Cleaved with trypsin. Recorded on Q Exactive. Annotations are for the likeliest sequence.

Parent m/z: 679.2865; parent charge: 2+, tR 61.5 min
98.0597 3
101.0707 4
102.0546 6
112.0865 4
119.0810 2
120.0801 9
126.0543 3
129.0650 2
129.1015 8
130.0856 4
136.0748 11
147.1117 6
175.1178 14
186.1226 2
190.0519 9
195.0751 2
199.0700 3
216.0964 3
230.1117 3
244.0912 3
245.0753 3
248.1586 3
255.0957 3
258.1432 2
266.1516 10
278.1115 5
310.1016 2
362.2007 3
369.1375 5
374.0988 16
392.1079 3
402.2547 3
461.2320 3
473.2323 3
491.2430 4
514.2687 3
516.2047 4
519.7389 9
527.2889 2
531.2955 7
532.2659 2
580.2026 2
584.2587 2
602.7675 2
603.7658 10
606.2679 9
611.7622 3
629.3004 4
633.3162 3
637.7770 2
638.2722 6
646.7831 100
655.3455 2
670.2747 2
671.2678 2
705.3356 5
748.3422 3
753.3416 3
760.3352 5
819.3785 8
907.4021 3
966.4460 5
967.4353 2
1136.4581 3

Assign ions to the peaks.
mz,ion
374.0988,b3-H2O
606.2679,y5
120.0801,Imm-F
129.1015,y1-H2O
819.3785,y7
102.0546,a1
147.1117,y1
705.3356,y6
966.4460,y8
491.2430,y4
130.0856,y1-NH3
362.2007,y3
245.0753,b2
248.1586,y2
473.2323,y4-H2O
392.1079,b3
670.2747,precursor-H2O++

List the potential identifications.
EDM[+15.9949]FNVDENTK
Chance of being right: 90%
Other contenders: n/a

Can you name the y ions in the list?
y1, y2, y3, y4, y5, y6, y7 and y8.

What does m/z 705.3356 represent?
The signal at m/z 705.3356 is annotated y6: the last 6 residues (VDENTK), charge 1+.